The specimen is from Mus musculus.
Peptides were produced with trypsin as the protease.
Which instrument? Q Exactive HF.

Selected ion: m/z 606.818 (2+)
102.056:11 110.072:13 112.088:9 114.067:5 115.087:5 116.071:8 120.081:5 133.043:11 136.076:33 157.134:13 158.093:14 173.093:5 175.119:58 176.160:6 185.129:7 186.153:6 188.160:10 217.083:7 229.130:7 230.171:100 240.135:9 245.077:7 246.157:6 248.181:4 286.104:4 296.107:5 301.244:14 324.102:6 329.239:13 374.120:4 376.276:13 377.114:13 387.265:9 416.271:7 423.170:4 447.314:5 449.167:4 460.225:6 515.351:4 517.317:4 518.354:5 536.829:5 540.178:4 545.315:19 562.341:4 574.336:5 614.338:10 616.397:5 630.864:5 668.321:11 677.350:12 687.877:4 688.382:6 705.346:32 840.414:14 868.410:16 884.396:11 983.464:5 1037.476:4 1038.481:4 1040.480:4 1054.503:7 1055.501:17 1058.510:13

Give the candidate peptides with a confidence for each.
[TMT6plex]-VSEC[Carbamidomethyl]YVAR (confidence 0.99)

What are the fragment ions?
175.119: y1, 246.157: y2, 668.321: y5, 884.396: y7, 329.239: b1, 416.271: b2, 545.315: b3, 705.346: b4, 868.410: b5, 158.093: y1-NH3, 229.130: y2-NH3, 301.244: a1, 517.317: a3, 677.350: a4, 840.414: a5, 377.114: internal SEC[Carbamidomethyl], 423.170: internal C[Carbamidomethyl]YV, 540.178: internal SEC[Carbamidomethyl]Y, 102.056: imm E, 112.088: imm R-NH3, 133.043: imm C(cam), 136.076: imm Y, 230.171: whole tag

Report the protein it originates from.
Titin (Ttn, A2ASS6), residues 26382 to 26389.

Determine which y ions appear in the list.
y1, y2, y5 and y7.